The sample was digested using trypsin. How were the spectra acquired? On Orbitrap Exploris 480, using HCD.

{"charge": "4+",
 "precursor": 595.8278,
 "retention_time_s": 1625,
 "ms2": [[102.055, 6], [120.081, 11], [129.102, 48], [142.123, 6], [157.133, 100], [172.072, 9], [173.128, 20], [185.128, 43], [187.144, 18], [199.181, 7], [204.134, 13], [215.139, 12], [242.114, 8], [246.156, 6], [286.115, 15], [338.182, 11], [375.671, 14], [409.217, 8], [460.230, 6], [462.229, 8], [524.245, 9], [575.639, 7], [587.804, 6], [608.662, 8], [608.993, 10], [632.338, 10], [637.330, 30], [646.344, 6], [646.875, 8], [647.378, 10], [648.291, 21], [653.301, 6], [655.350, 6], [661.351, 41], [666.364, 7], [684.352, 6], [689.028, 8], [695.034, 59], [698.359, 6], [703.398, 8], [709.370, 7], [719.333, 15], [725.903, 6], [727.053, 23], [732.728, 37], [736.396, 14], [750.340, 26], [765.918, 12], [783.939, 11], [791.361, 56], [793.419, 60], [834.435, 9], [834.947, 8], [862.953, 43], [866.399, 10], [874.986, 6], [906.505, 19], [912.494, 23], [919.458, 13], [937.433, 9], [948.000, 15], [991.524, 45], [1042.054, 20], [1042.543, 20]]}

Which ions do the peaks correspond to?
102.055 Imm-E
129.102 y1-18
157.133 a2
185.128 b2
187.144 int IT-28
204.134 y2
215.139 int IT
460.230 y8^2
575.639 y15^3
608.662 y16^3
608.993 y16^3 isotope
632.338 y17^3
661.351 y18^3
695.034 y19^3
709.370 y12^2
732.728 y20^3
765.918 y13^2
791.361 y7
834.435 y14^2
862.953 y15^2
912.494 y16^2
919.458 y8
948.000 y17^2
991.524 y18^2
1042.054 y19^2

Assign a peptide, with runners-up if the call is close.
AIITSAVGHLLEQKKPMTEEGK, 0.99

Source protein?
DNA topoisomerase (Amuc_0898, B2UQJ6), residues 42 to 63.

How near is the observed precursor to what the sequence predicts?
The error is -0.5 ppm, given a calculated m/z of 595.8281.